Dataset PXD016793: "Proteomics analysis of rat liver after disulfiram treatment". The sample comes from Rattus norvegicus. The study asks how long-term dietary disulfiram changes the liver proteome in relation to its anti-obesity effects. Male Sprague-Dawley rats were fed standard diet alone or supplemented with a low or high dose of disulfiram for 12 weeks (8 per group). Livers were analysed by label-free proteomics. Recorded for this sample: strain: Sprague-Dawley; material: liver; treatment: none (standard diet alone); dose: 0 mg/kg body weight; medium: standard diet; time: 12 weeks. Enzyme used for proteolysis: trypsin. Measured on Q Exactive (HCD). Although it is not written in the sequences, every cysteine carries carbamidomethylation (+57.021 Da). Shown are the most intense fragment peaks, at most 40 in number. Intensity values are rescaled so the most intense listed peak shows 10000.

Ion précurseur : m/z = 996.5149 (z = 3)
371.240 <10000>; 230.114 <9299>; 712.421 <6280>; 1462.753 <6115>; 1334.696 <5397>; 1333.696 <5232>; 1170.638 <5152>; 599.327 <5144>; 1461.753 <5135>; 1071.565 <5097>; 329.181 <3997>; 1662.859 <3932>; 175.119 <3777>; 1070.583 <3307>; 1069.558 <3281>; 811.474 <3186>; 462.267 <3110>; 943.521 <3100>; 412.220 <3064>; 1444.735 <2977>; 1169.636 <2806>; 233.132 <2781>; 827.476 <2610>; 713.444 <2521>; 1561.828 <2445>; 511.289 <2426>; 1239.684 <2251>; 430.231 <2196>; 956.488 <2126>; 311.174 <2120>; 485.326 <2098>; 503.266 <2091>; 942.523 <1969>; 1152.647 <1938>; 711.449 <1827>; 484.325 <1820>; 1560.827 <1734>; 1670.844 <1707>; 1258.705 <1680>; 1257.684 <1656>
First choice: M[+15.9949]IGGKPQDIIFTSGGTESNNLVIHSTVR
Assignment confidence: 90%
Modified residues: oxidation on M1
Elemental formula: C128H211N37O43S
Calculated mass: 2986.5182 Da
Error: +1.6 ppm
Explained intensity: 34%
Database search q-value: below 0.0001
Protein: Selenocysteine lyase (Scly, Q68FT9)
Organism: Rattus norvegicus
Observed mass: 2986.523 Da
Residues the ladder does not order: M1-K5, P6-I9, F11-T12, S13-G14, G15-E17, N19-L21, V22-I23, S25-V27
Labelled peaks: y1 at 175.119; a2 at 233.132; b4-CH4SO at 311.174; y4 at 462.267; b5 at 503.266; y9-NH3++ at 511.289; y5 at 599.327; y7 at 811.474; b9 at 956.488; b10 at 1069.558; y10 at 1152.647; y11 at 1239.684; b14 at 1461.753; b14 isotope at 1462.753; y16 at 1670.844